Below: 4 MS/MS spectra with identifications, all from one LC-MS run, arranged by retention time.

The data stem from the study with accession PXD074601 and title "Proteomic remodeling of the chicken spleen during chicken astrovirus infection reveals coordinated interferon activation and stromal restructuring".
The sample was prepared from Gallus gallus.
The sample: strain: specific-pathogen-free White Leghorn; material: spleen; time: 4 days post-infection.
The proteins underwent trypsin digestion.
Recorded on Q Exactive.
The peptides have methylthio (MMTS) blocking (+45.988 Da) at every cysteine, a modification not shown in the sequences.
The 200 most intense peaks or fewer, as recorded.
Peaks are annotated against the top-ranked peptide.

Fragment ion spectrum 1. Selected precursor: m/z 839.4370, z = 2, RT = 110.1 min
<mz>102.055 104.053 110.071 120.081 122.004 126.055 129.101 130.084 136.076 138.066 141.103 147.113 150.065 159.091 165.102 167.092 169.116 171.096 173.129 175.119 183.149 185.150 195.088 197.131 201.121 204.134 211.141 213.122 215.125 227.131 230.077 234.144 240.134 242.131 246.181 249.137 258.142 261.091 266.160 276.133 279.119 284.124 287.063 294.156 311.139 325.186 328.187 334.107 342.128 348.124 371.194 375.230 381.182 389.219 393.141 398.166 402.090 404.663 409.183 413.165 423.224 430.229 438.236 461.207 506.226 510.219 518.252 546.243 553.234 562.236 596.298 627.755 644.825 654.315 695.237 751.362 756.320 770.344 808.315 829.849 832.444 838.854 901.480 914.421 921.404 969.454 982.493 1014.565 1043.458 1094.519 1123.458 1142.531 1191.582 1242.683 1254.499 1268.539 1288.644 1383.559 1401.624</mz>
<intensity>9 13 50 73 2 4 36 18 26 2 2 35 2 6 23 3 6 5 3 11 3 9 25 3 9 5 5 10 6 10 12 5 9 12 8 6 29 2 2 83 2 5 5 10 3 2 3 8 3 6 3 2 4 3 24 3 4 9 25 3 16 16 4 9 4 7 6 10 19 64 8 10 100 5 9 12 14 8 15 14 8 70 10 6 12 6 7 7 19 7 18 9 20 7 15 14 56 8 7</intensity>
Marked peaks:
ion	m/z
y1+ +K	147.11
y2+ +V	246.18
y10+	1191.58
y10++	596.30
y11+ +P	1288.64
y11++	644.83
b2+ +FQ	276.13
b3+ +I	389.22
y1-H2O+	129.10
y1-NH3+	130.08
int(PDA)	284.12
int(ELQ)	371.19
int(PDAE)	413.17
int(IPPD)	423.22
int(PPDAE)	510.22
E immonium	102.06
F immonium	120.08
Y immonium	136.08
ID: FQIPPDAELQYEVK isolated at M+1 [90%]

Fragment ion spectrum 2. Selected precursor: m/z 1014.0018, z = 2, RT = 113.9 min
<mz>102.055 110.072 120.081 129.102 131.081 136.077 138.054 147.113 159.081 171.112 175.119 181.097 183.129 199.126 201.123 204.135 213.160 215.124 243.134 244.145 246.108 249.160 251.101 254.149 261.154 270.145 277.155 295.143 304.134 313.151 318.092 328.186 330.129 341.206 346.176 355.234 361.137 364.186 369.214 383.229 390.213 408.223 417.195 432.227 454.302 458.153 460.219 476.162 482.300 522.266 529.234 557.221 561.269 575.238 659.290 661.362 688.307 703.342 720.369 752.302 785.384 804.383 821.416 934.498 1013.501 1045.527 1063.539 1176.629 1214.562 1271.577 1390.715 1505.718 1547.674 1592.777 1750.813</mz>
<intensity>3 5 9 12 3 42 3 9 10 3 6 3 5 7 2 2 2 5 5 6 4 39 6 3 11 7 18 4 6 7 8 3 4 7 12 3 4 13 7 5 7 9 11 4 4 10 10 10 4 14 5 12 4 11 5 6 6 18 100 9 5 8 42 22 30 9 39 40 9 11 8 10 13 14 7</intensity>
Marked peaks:
ion	m/z
y1+ +K	147.11
y2+ +N	261.15
y3+ +F	408.22
y4+ +N	522.27
y6+ +PT	720.37
y7+ +T	821.42
y8+ +L	934.50
y9+ +E	1063.54
y10+ +I	1176.63
y12+ +DV	1390.72
y14+ +SD	1592.78
b2+ +LY	277.16
b3+ +S	364.19
b7+	752.30
b14+	1505.72
y1-H2O+	129.10
y3-H2O+	390.21
y6-NH3+	703.34
y7-NH3+	804.38
y9-H2O+	1045.53
b3-H2O+	346.18
a2+	249.16
int(VI)	213.16
int(IE)	243.13
int(SAS)	246.11
int(YS)	251.10
int(PTN)	313.15
int(SDD)	318.09
int(DVI)	328.19
int(DDV)	330.13
int(SASD)	361.14
int(PTNF)	460.22
E immonium	102.06
F immonium	120.08
Y immonium	136.08
ID: LYSASDDVIELTPTNFNK [99%]
Termini: one end was not made by the enzyme

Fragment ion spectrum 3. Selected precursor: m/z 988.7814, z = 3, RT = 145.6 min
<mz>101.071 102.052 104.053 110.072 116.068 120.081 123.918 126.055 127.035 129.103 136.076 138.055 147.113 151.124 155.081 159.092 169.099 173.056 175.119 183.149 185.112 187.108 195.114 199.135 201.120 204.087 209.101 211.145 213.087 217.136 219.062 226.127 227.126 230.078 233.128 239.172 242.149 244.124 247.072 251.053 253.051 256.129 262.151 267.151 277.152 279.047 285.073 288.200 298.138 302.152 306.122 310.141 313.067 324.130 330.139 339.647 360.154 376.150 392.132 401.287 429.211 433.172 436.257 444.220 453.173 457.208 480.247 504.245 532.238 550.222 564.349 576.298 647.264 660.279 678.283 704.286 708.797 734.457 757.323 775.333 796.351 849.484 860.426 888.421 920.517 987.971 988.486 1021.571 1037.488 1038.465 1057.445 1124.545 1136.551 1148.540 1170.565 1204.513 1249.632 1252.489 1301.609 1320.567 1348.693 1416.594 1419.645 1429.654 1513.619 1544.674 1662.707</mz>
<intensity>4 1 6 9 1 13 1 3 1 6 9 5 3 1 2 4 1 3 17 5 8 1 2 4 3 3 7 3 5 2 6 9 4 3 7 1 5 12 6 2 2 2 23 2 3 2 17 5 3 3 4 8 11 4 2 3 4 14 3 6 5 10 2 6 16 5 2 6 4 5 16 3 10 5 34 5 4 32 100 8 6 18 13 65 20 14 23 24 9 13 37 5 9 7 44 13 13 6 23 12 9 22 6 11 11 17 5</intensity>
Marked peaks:
ion	m/z
y1+ +R	175.12
y2+ +L	288.20
y3+ +L	401.29
y4+ +Y	564.35
y6+ +GI	734.46
y7+ +D	849.48
y8+ +A	920.52
y9+ +T	1021.57
y10+ +C	1170.57
y11+ +M	1301.61
y13+ +GA	1429.65
y14+ +D	1544.67
y19++	1038.47
b2+ +HA	209.10
b3+ +D	324.13
b4+ +E	453.17
b5+ +P	550.22
b6+ +Q	678.28
b6++	339.65
b7+ +P	775.33
b8+ +L	888.42
b10+ +PY	1148.54
b12+ +DG	1320.57
b13+ +V	1419.65
b15++ +DG	796.35
b16+ +A	1662.71
b3-H2O+	306.12
b6-H2O+	660.28
b7-H2O+	757.32
a8+	860.43
int(DG)	173.06
int(PL-CO)	183.15
int(PL)	211.15
int(CT)	251.05
int(IY)	277.15
int(PYD)	376.15
int(PYDG)	433.17
int(PQPL)	436.26
int(PYDGV)	532.24
int(PYDGVD)	647.26
Q immonium	101.07
M immonium	104.05
H immonium	110.07
Y immonium	136.08
ID: HADEPQPLPYDGVDGAMCTADGIYLLR isolated at M+1 [99%]

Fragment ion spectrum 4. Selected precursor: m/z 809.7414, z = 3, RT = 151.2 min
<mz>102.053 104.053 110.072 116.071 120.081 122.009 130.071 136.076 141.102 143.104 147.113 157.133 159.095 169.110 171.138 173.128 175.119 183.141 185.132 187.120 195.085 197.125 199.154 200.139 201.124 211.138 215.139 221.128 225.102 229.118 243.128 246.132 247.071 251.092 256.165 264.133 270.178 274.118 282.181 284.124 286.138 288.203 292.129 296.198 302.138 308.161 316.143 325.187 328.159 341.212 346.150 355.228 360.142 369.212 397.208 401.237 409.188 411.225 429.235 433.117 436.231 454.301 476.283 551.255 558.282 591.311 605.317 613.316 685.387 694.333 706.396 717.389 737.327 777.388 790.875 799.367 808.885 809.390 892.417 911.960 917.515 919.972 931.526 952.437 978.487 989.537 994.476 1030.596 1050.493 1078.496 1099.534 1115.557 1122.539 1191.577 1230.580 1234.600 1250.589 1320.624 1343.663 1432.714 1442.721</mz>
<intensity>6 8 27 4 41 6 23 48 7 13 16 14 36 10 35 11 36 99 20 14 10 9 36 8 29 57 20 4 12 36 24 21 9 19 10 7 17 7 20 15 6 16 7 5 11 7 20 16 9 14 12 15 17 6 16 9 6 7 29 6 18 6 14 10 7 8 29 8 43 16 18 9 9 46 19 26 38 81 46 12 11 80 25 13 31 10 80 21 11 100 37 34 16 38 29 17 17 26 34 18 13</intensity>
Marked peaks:
ion	m/z
y1+ +R	175.12
y3+ +FN	436.23
y4+ +D	551.26
y8+	978.49
y9+ +H	1115.56
y9++	558.28
y10+ +D	1230.58
y11+ +I	1343.66
y12+ +V	1442.72
y16++	919.97
y17++ +C	994.48
y19++ +PI	1099.53
b3+ +INP	325.19
b3-NH3+	308.16
a2+	200.14
int(PAD)	284.12
int(PIC)	360.14
int(PADL)	397.21
int(CPAD)	433.12
H immonium	110.07
F immonium	120.08
ID: INPICPADLVIDHSIQVDFNR isolated at M+2 [90%]; IN(deam)PICPADLVIDHSIQVDFNR isolated at M+1 [5%]
The extra dalton could be deamidation or an isotope peak.
Protein: Cytoplasmic aconitate hydratase (ACO1, Q90875)